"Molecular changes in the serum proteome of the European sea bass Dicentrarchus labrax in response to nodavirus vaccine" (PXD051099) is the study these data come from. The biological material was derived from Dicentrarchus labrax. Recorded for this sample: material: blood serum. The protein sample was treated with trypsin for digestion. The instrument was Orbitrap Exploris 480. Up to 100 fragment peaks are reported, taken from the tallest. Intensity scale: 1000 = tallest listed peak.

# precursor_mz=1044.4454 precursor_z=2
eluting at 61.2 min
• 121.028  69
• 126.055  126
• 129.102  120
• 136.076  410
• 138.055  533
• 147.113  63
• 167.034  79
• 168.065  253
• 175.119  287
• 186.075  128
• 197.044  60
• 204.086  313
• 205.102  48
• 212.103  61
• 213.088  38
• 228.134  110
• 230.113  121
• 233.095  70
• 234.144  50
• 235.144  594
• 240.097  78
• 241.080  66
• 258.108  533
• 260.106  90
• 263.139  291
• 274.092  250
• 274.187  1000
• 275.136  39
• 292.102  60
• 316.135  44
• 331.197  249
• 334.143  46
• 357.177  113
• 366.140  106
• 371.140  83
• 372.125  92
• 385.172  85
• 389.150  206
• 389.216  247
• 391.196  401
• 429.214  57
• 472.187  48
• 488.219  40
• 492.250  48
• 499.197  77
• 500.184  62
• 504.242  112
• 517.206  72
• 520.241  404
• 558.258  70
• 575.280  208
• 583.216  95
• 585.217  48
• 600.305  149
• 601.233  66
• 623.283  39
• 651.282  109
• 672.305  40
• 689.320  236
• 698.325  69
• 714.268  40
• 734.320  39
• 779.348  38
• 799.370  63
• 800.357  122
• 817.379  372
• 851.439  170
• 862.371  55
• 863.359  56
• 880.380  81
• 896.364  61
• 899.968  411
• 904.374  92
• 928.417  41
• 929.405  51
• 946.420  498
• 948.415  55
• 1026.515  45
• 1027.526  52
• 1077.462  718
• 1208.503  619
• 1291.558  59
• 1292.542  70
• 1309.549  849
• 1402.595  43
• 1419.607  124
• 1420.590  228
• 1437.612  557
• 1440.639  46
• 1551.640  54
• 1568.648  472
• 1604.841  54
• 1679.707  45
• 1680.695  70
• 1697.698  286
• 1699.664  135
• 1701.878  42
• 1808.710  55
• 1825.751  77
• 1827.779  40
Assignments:
| m/z | ion |
|---|---|
| 136.076 | immonium Y |
| 175.119 | y1 |
| 205.102 | internal TM-CO |
| 212.103 | internal QT-H2O |
| 228.134 | internal VQ |
| 230.113 | internal QT |
| 233.095 | internal TM |
| 235.144 | a2 |
| 240.097 | internal QE-H2O |
| 258.108 | internal QE |
| 260.106 | internal MQ |
| 263.139 | b2 |
| 274.187 | y2 |
| 357.177 | internal VQE |
| 371.140 | internal QEM-H2O |
| 389.150 | internal QEM |
| 389.216 | y3 |
| 391.196 | b3 |
| 488.219 | internal VQEM |
| 504.242 | y4 |
| 517.206 | internal QEMQ |
| 520.241 | b4 |
| 558.258 | y5-NH3 |
| 575.280 | y5 |
| 623.283 | a5 |
| 651.282 | b5 |
| 689.320 | y6 |
| 799.370 | y7-H2O |
| 800.357 | y7-NH3 |
| 817.379 | y7 |
| 862.371 | b7-H2O |
| 863.359 | b7-NH3 |
| 880.380 | b7 |
| 904.374 | y15-H2O^2 |
| 928.417 | y8-H2O |
| 946.420 | y8 |
| 1077.462 | y9 |
| 1208.503 | y10 |
| 1309.549 | y11 |
| 1419.607 | y12-H2O |
| 1420.590 | y12-NH3 |
| 1437.612 | y12 |
| 1568.648 | y13 |
| 1697.698 | y14 |
| 1699.664 | b14 |
| 1808.710 | y15-NH3 |
| 1825.751 | y15 |
Top candidate: YVQEMQTMMEQNADDVR
Probability correct: 99%
Could also be: none
Chemical formula: C84H134N24O32S3 | Explained intensity: 69% | Cleavages seen: 15 of 16 | Protein: Apolipoprotein Ea (apoea, A0A8C4E134) | Residues: 122-138 | Taxon: Dicentrarchus labrax | Neutral mass: 2086.876 Da